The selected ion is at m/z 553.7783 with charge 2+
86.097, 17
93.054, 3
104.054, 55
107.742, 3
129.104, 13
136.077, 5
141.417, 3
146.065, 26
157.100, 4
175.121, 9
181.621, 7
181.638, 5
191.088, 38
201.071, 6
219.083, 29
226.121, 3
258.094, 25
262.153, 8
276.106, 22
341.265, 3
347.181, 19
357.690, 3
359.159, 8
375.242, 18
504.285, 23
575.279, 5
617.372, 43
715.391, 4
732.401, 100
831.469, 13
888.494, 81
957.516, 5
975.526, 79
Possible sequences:
* MSGVDLELSR (0.99)
Modifications: none
Elemental formula: C45H79N13O17S
Theoretical neutral mass: 1105.5438 Da
Mass error: -1.5 ppm
Backbone bonds with an ion: 9 of 9
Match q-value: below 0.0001
Neutral mass: 1105.542 Da
Annotated peaks: y6 at 732.401, y8 at 888.494, y9 at 975.526, immonium M at 104.054, y5 at 617.372, a2 at 191.088, b2 at 219.083, b3-H2O at 258.094, y4 at 504.285, b3 at 276.106, y3 at 375.242, immonium L/I at 86.097, int. GV-CO at 129.104, y7 at 831.469, y1 at 175.121, y2 at 262.153, int. SGVD at 359.159, b2-H2O at 201.071, y9-H2O at 957.516, int. GV at 157.100

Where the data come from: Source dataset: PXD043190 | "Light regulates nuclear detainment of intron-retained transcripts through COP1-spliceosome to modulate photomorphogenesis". The analysed material came from Arabidopsis thaliana. Experimental condition: genotype: DCS2 overexpression (YFP tag); treatment: immunoprecipitation bait DCS2 (YFP tag). Proteolysis: trypsin. Which instrument and fragmentation? Orbitrap Fusion and HCD.